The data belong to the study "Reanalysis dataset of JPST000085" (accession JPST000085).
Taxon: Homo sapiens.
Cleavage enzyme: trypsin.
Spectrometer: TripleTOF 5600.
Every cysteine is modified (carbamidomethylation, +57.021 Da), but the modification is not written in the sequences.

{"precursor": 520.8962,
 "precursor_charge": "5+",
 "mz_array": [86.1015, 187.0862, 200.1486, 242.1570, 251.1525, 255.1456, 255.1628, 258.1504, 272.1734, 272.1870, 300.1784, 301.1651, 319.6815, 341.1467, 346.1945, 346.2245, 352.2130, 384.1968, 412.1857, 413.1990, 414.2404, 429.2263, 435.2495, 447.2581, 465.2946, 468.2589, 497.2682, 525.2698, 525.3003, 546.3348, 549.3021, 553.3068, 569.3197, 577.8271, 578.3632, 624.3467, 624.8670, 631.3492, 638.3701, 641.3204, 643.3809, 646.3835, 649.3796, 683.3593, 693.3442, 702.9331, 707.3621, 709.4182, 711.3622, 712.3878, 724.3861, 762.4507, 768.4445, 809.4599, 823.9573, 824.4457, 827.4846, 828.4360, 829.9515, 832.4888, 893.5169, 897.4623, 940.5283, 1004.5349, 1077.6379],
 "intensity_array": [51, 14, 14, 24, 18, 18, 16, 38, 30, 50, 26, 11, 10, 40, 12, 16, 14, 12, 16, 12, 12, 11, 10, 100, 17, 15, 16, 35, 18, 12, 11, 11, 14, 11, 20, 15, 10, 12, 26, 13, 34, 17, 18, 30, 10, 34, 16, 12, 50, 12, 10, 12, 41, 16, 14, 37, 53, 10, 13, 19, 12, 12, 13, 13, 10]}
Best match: WLPAGDALLQMITIHLPSPVTAQK
Chance of being right: 0.90
Mods: none
Calculated mass: 2599.4196 Da
Mass error: +9.6 ppm
Share of listed intensity explained: 51%
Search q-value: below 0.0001
Source protein: Elongation factor 2 (EEF2, P13639)
Residues: 343-366
Species: Homo sapiens
Order taken from the database: W1-L2, P3-A4, G5-A7, T13-I14, P17-S18, T21-K24
Assigned peaks: 447.2581 -> y(4) | 827.4846 -> y(8) | 711.3622 -> b(7) | 768.4445 -> y(14)²⁺ | 258.1504 -> y(2)-NH3 | 824.4457 -> b(8) | 525.2698 -> PAGDAL internal | 643.3809 -> y(6) | 702.9331 -> y(13)²⁺ | 683.3593 -> a(7) | 272.1734 -> a(2) | 300.1784 -> b(2) | 832.4888 -> y(15)²⁺ | 646.3835 -> y(12)²⁺ | 412.1857 -> PAGDA internal | 809.4599 -> y(8)-H2O | 468.2589 -> b(4) | 823.9573 -> y(15)-NH3²⁺ | 940.5283 -> y(9) | 712.3878 -> y(7)-H2O | 414.2404 -> y(8)²⁺ | 546.3348 -> y(5) | 553.3068 -> PSPVTA internal | 1077.6379 -> y(10) | 693.3442 -> b(7)-H2O